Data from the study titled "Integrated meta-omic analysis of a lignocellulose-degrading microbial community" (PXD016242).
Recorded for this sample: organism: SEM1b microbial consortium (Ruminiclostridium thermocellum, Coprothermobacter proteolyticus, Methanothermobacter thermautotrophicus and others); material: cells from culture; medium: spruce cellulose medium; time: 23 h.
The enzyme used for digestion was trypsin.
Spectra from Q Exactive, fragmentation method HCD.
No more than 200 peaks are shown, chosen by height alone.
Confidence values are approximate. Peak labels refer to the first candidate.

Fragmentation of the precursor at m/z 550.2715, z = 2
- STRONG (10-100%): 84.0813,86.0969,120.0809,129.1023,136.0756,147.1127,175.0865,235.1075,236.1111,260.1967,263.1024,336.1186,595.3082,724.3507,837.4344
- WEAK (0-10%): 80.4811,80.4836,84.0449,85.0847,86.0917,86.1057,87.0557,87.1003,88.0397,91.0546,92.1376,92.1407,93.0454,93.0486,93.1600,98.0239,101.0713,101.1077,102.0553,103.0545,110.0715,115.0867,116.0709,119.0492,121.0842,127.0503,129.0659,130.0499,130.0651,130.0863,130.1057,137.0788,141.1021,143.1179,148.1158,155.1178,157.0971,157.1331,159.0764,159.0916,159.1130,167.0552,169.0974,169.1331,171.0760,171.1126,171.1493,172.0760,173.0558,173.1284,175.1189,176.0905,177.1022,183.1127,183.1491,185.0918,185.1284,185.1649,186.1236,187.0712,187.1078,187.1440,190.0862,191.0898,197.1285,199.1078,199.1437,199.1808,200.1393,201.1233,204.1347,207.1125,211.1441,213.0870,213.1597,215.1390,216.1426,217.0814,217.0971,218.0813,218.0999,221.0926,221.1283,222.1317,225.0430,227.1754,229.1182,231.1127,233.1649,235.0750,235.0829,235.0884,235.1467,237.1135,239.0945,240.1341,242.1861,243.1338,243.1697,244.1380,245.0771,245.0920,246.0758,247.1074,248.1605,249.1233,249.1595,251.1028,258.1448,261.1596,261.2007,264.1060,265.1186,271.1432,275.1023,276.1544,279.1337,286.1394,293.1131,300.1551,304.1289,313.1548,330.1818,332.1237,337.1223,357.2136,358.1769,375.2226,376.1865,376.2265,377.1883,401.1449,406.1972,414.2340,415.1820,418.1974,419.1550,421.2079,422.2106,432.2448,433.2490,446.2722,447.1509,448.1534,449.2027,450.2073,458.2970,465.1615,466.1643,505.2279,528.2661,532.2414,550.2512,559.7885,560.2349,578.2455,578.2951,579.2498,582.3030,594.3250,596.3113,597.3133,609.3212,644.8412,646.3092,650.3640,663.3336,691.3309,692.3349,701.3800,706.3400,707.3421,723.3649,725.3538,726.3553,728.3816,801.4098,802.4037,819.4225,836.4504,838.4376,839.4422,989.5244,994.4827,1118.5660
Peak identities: 147.1127 y1 +K; 260.1967 y2 +I; 375.2226 y3 +N[Deamidated]; 432.2448 y4 +G; 595.3082 y5 +Y; 724.3507 y6 +E; 837.4344 y7 +L; 263.1024 b2 +DF; 376.1865 b3 +L; 505.2279 b4 +E; 129.1023 y1-H2O; 130.0863 y1-NH3; 242.1861 y2-H2O; 243.1697 y2-NH3; 357.2136 y3-H2O; 414.2340 y4-H2O; 706.3400 y6-H2O; 819.4225 y7-H2O; 245.0920 b2-H2O; 358.1769 b3-H2O; 88.0397 a1; 235.1075 a2; 173.0558 internal-GN[Deamidated]; 201.1233 internal-N[Deamidated]I-CO; 215.1390 internal-LE-CO; 221.0926 internal-YG; 229.1182 internal-N[Deamidated]I; 233.1649 internal-FL-CO; 243.1338 internal-LE; 261.1596 internal-FL; 265.1186 internal-EY-CO; 275.1023 internal-EY-H2O; 286.1394 internal-GN[Deamidated]I; 293.1131 internal-EY; 336.1186 internal-YGN[Deamidated]; 406.1972 internal-LEY; 449.2027 internal-YGN[Deamidated]I; 465.1615 internal-EYGN[Deamidated]; 84.0449 immonium E-H2O; 84.0813 immonium K-NH3; 86.0969 immonium L/I; 101.1077 immonium K; 102.0553 immonium E; 120.0809 immonium F; 136.0756 immonium Y; 85.0847 immonium K-NH3 M+1; 87.1003 immonium L/I M+1; 121.0842 immonium F M+1; 137.0788 immonium Y M+1; 148.1158 y1 M+1; 216.1426 internal-LE-CO M+1; 236.1111 a2 M+1; 237.1135 a2 M+2; 244.1380 internal-LE M+1; 261.2007 y2 M+1; 264.1060 b2 M+1; 337.1223 internal-YGN[Deamidated] M+1; 376.2265 y3 M+1; 377.1883 b3 M+1; 433.2490 y4 M+1; 450.2073 internal-YGN[Deamidated]I M+1; 466.1643 internal-EYGN[Deamidated] M+1; 596.3113 y5 M+1; 597.3133 y5 M+2; 707.3421 y6-H2O M+1; 725.3538 y6 M+1; 726.3553 y6 M+2; 838.4376 y7 M+1; 839.4422 y7 M+2
Top candidate: DFLEYGN[Deamidated]IK, probability 99%
PTMs: deamidation on N7
Monoisotopic mass: 1098.5233 Da
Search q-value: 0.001
Source protein: D-3-phosphoglycerate dehydrogenase (Cthe_3035, A3DJV2)
Protein positions: 294-302